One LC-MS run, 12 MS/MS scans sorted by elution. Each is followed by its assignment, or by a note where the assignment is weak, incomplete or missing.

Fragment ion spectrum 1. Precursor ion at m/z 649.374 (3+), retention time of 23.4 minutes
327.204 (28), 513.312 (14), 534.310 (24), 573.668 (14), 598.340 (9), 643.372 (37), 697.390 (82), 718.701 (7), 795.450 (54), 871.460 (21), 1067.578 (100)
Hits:
  EVKPVPTKPVTQEPTAPK (strong)
Fragment annotation:
1067.578 → y10
697.390 → y13^2
795.450 → y15^2
643.372 → p-18^3
327.204 → internal-PTK
871.460 → y8
598.340 → y11^2

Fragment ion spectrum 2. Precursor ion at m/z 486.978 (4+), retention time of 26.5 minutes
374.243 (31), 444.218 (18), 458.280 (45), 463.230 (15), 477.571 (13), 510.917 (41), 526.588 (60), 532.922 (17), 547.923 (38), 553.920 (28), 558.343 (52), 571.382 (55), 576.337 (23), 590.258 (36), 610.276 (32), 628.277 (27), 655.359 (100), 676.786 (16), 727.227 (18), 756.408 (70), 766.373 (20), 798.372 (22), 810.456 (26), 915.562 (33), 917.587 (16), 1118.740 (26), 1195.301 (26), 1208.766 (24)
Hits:
  DGIETHLM(ox)M(ox)ETSGHGAVK (strong)
Fragment annotation:
655.359 → y7
756.408 → y8
590.258 → y11^2
374.243 → y4
553.920 → y15^3
766.373 → b7

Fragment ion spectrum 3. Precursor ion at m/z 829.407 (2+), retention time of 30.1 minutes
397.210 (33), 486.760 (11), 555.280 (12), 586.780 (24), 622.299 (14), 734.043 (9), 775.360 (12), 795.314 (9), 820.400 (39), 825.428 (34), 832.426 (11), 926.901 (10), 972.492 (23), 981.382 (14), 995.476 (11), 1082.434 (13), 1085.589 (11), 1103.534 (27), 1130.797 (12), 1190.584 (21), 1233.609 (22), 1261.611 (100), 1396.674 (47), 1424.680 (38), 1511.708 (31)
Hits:
  TRPQQVDFMSAYSK (very strong)
Fragment annotation:
1261.611 → b11
1396.674 → a12
820.400 → p-18^2
1424.680 → b12
825.428 → b7
397.210 → y3
1511.708 → b13
1103.534 → b9
586.780 → b10-18^2
972.492 → b8
1233.609 → a11
1190.584 → b10
622.299 → b11-18^2
555.280 → y5
486.760 → b8^2

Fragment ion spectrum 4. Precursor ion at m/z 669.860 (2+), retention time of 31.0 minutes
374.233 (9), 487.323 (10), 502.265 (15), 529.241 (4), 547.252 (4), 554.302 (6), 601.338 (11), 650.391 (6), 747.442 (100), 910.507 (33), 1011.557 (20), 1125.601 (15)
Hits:
  AAANTYPYIQVK (very strong)
Fragment annotation:
747.442 → y6
910.507 → y7
1011.557 → y8
1125.601 → y9
502.265 → internal-PYIQ
601.338 → internal-PYIQV
487.323 → y4
650.391 → y5
554.302 → y9-18^2

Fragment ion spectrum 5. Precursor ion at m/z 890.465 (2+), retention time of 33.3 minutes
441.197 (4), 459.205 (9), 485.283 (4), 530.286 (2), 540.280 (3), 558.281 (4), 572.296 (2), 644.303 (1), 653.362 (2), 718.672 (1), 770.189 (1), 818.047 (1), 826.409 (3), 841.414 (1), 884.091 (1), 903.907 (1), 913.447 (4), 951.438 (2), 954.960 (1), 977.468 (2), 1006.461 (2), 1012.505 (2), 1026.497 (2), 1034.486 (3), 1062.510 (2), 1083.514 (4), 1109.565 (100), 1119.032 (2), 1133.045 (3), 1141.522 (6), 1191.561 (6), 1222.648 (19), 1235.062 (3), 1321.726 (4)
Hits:
  VETEVIPVSPEDVPNR (strong)
Fragment annotation:
1109.565 → y10
1222.648 → y11
459.205 → b4
558.281 → b5
913.447 → y8
485.283 → y4
441.197 → b4-18
1321.726 → y12
826.409 → y7
1012.505 → y9
530.286 → a5
653.362 → b6-18

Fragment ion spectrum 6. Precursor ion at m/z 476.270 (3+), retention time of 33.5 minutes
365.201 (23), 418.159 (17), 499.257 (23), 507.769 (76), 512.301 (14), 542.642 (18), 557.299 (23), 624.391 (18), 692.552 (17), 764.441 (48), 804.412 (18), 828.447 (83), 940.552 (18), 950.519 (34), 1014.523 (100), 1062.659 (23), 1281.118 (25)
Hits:
  LTVVWGM(ox)INHLK (strong)
Fragment annotation:
1014.523 → y8
828.447 → y7
507.769 → y8^2
499.257 → y8-17^2
557.299 → y9^2
624.391 → y5

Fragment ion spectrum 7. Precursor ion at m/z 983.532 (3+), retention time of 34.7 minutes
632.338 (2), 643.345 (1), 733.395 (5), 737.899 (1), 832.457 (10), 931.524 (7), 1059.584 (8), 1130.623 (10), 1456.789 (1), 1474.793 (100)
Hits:
  SPSLM(ox)LVGKLIDGFLAEIASDANLKSDK (weak)
Fragment annotation:
1474.793 → b14
1456.789 → b14-18
737.899 → b14^2

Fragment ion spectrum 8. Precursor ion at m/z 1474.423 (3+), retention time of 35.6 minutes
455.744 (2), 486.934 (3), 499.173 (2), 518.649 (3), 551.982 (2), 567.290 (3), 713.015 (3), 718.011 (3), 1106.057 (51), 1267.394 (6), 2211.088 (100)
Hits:
  AALDQNHLKQLEGSQFGFLLQMGTHQFSVM(ox)FLHYILSR (very weak)
  AALDQNHLKQLEGSQFGFLLQM(ox)GTHQFSVMFLHYILSR (very weak)
The peaks do not settle the modification site.
Fragment annotation (top candidate):
2211.088 → y18
1106.057 → y18^2

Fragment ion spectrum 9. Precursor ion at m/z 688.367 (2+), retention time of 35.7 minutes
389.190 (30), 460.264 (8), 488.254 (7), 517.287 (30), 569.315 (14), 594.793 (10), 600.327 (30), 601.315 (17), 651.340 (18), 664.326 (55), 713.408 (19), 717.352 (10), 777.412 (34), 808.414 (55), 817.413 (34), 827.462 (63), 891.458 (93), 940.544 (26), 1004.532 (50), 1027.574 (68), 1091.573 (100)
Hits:
  VGQSLNIM(ox)GWVR (very strong)
Fragment annotation:
1091.573 → y9
891.458 → y7
1027.574 → y9-64
664.326 → y5
1004.532 → y8
777.412 → y6
600.327 → y5-64
517.287 → y4
940.544 → y8-64
713.408 → y6-64
601.315 → y10-18^2
460.264 → y3
488.254 → internal-LNIM(ox)

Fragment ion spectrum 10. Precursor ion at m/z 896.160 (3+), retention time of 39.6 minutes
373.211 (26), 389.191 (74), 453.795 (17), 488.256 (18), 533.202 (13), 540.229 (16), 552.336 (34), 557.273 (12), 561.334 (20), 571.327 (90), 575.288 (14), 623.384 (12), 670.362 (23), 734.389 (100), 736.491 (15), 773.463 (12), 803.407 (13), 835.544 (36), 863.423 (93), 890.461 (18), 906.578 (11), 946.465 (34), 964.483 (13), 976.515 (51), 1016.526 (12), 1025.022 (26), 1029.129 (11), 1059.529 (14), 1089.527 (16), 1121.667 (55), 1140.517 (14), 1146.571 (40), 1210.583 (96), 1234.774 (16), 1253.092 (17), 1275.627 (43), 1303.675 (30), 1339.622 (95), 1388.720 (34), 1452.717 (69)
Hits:
  ALNKPVIVASQLLESM(ox)IEYPTPTR (strong)
Fragment annotation:
734.389 → y6
1210.583 → y10
1339.622 → y11
863.423 → y7
571.327 → y5
1452.717 → y12
1121.667 → b11
976.515 → y8
1275.627 → y11-64
835.544 → b8
552.336 → b11-18^2
1388.720 → y12-64
561.334 → b11^2
453.795 → b9^2
1234.774 → b12
623.384 → b6
773.463 → b15-18^2
906.578 → b9

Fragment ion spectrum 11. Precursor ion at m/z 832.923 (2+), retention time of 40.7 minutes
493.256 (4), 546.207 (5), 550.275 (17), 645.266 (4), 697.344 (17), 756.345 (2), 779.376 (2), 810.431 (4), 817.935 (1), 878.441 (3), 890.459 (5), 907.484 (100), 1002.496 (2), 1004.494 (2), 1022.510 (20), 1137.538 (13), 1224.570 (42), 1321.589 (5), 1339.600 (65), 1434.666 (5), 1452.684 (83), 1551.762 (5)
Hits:
  IVLDSDDPLFGGFNR (very strong)
Fragment annotation:
907.484 → y8
1452.684 → y13
1339.600 → y12
1224.570 → y11
1022.510 → y9
550.275 → y5
697.344 → y6
1137.538 → y10
1551.762 → y14
890.459 → y8-17
1434.666 → y13-18
1321.589 → y12-18
810.431 → y7
493.256 → y4
1004.494 → y9-18

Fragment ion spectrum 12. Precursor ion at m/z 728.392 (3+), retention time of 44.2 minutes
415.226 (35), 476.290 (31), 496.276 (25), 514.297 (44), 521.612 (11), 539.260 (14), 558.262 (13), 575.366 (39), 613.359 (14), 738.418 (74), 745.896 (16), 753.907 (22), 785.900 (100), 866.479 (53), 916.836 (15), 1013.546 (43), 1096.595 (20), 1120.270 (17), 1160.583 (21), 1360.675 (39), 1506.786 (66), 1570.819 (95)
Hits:
  VVDSLVPLAEM(ox)FQYVSTLR (strong)
Fragment annotation:
785.900 → y13^2
1570.819 → y13
738.418 → y6
866.479 → y7
514.297 → b5
1013.546 → y8
575.366 → y5
1360.675 → y11
476.290 → y4
496.276 → b5-18
753.907 → y13-64^2
1160.583 → y9
613.359 → b6
558.262 → internal-PLAEM(ox)

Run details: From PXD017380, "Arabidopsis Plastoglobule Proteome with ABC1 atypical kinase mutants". Sample organism: Arabidopsis thaliana. The sample: strain: Col-0; time: 2.5 weeks growth; medium: soil, 16 hour photoperiod. Enzyme: trypsin. Spectra from Q Exactive.